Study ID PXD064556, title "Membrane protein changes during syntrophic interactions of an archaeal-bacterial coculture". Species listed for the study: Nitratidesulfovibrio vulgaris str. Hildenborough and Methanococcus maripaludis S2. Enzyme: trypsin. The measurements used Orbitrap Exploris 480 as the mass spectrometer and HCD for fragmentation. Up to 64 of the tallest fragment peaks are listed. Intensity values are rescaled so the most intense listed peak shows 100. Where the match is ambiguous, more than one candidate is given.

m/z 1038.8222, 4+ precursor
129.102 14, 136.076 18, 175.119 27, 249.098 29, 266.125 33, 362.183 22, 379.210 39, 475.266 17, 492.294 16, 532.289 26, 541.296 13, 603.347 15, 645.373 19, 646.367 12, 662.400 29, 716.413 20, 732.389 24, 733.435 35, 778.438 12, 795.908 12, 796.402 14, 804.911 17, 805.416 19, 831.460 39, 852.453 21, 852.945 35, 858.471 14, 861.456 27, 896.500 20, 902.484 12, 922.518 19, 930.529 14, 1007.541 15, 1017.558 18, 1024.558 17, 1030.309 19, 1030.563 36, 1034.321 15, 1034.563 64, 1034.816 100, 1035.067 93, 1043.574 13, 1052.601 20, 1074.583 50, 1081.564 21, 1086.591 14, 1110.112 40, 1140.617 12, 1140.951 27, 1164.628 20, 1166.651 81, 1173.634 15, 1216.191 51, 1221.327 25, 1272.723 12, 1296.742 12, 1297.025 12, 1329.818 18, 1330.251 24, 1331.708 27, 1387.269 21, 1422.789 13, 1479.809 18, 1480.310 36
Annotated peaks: 175.12: y1 +R, 603.35: y5, 732.39: y6 +E, 831.46: y7 +V, 930.53: y8 +V, 1017.56: y9 +S, 1074.58: y10 +G, 1173.63: y11 +V, 1331.71: y13 +GT, 858.47: y17 2+, 922.52: y18 2+ +K, 1052.60: y20 2+ +FI, 1110.11: y21 2+ +D, 1166.65: y22 2+ +I, 1216.19: y23 2+ +V, 1272.72: y24 2+ +L, 1387.27: y26 2+ +DN, 1422.79: y27 2+ +A, 1479.81: y28 2+ +N, 1043.57: y30 3+ +GL, 1140.62: y32 3+ +YQ, 266.13: b2 +QH, 379.21: b3 +L, 492.29: b4 +L, 662.40: b6 +GL, 733.44: b7 +A, 896.50: b8 +Y, 1024.56: b9 +Q, 541.30: b10 2+ +G, 804.91: b15 2+, 861.46: b16 2+ +L, 1140.95: b33 3+, 249.10: b2-NH3, 362.18: b3-NH3, 475.27: b4-NH3, 532.29: b5-NH3, 645.37: b6-NH3, 716.41: b7-NH3, 1007.54: b9-NH3, 795.91: b15-H2O 2+, 796.40: b15-NH3 2+, 852.45: b16-H2O 2+, 852.95: b16-NH3 2+, 902.48: b17-NH3 2+, 1034.32: parent-H2O 4+, 1034.56: parent-NH3 4+, 136.08: imm. Y, 805.42: b15 2+ 13C, 1034.82: parent-NH3 4+ 13C, 1035.07: parent-NH3 4+ 13C2, 1480.31: y28 2+ 13C
Putative peptide: QHLLGLAYQGLNADNLVIDFIKANAKGTVGSVVETVIDR 0.99
PTMs: none
Chemical formula: C185H303N51O57
Precursor mass error: +5.2 ppm
Cleavages seen: 27 of 38
From protein: Methyl-coenzyme M reductase subunit beta (mcrB, Q6LWZ9)
Species: Methanococcus maripaludis